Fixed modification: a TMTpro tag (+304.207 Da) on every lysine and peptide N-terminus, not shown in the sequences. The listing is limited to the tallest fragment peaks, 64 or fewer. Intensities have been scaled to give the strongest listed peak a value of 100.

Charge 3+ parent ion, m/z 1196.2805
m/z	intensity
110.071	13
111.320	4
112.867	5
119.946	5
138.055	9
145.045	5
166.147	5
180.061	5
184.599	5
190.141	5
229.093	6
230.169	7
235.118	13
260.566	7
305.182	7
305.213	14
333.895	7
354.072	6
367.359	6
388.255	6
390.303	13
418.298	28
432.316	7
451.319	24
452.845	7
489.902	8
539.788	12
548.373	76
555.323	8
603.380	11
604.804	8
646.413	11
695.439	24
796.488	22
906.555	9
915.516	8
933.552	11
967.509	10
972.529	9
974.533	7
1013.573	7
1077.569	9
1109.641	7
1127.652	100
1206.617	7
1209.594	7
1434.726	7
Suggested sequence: IGQM(ox)NNVELDDELLDPEVDPPHTFPK
Probability correct: 0.90
Mods: oxidation on M4 | Calculated monoisotopic mass: 3585.8158 Da | Precursor error: +1.1 ppm | Intensity explained: 67% | Bond coverage: 11 of 25 | From protein: H(+)/Cl(-) exchange transporter 7 (Clcn7, O70496) | Taxon: Mus musculus
Fragment ions: 110.071 (imm H), 229.093 (int. NN), 235.118 (int. PH), 305.213 (tag ion), 390.303 (a1+), 418.298 (b1+), 451.319 (y1+), 548.373 (y2+), 555.323 (y7-H2O++), 603.380 (b3+), 695.439 (y3+), 796.488 (y4+), 933.552 (y5+), 1013.573 (y6-NH3+), 1077.569 (b7+), 1109.641 (y7-H2O+), 1127.652 (y7+), 1206.617 (b8+), 1434.726 (b10+)

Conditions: Sample organism: Mus musculus. Sample details: strain: C57BL/6J; genotype: wild type; mixed in run: ages 6, 15, 24 and 30 months. Protein cleavage by trypsin. Instrument: Orbitrap Fusion Lumos.